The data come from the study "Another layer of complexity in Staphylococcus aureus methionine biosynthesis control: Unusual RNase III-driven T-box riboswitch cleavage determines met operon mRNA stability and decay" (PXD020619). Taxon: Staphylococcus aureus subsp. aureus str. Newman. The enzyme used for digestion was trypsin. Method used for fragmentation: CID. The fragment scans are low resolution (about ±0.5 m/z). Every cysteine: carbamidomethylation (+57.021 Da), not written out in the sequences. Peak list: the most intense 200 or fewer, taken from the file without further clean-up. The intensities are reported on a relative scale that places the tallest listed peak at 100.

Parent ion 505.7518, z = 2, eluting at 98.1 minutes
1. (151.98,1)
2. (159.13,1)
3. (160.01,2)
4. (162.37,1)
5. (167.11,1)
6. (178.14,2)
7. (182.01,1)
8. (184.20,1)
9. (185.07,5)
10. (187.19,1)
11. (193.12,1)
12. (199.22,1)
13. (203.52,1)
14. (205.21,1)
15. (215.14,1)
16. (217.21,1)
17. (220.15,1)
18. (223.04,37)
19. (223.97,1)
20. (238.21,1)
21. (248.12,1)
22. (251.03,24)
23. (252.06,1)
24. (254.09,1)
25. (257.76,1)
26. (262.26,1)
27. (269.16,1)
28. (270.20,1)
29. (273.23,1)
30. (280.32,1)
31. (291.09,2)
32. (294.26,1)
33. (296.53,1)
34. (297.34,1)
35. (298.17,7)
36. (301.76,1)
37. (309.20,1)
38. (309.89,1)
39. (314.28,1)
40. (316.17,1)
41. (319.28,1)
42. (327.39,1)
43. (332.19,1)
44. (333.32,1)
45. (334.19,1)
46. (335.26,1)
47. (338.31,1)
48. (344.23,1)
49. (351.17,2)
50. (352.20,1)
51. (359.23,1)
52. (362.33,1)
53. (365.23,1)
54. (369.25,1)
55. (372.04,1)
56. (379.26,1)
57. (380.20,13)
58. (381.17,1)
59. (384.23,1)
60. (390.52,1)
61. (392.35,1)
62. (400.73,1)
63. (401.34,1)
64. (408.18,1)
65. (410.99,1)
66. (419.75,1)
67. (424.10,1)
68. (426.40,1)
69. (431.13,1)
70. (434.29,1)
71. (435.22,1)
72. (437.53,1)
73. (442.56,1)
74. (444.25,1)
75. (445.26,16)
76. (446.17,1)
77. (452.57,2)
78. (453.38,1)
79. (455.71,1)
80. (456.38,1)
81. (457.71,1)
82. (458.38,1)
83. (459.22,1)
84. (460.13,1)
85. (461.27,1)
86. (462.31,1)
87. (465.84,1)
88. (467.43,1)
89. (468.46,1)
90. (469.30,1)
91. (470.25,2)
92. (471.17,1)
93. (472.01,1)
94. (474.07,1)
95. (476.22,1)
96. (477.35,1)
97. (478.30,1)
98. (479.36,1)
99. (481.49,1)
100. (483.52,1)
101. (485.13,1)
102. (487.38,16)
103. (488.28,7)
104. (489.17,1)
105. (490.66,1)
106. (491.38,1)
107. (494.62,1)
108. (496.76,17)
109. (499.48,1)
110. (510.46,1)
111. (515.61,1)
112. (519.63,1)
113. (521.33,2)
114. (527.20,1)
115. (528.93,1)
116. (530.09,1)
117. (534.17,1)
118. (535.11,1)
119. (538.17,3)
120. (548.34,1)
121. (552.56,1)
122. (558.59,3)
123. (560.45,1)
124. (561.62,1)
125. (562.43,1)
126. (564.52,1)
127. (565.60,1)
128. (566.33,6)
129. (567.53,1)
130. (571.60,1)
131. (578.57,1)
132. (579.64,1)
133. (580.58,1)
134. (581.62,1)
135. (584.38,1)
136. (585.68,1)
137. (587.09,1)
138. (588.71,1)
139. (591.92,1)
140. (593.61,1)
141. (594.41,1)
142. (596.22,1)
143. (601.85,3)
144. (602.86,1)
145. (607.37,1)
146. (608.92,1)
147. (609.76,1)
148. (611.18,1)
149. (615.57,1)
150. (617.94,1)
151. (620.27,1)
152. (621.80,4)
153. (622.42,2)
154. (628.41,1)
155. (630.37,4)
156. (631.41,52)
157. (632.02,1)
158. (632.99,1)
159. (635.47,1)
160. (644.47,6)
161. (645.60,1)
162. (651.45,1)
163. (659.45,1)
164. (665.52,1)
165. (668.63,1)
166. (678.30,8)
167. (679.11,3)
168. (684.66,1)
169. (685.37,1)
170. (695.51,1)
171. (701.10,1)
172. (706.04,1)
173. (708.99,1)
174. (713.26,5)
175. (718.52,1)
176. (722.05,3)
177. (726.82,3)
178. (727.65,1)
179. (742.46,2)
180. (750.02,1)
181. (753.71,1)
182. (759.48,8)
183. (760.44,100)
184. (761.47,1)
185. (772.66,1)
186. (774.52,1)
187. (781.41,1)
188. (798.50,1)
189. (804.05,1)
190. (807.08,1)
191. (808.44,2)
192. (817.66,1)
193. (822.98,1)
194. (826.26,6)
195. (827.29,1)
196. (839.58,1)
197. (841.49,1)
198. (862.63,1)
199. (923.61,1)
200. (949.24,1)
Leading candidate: SYEWFLR(+10), probability 99%
Chemical formula: C43[13C]6H65N7[15N]4O12; Monoisotopic mass: 1009.4897 Da; Precursor error: -0.6 ppm; Matched intensity: 63%; Bond coverage: 5 of 6; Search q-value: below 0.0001; From protein: DNA-directed RNA polymerase subunit beta (rpoB, A6QEJ4); Residues: 36-42
Fragment assignments: y1+ = 185.07; a2+ = 223.04; b2+ = 251.03; y2+ = 298.17; b3+ = 380.20; b3+ M+1 = 381.17; y3+ = 445.26; y3+ M+1 = 446.17; parent-H2O++ = 496.76; a4+ = 538.17; b4+ = 566.33; y4+ = 631.41; b5+ = 713.26; y5-H2O+ = 742.46; y5+ = 760.44; y5+ M+1 = 761.47; b6+ = 826.26; b6+ M+1 = 827.29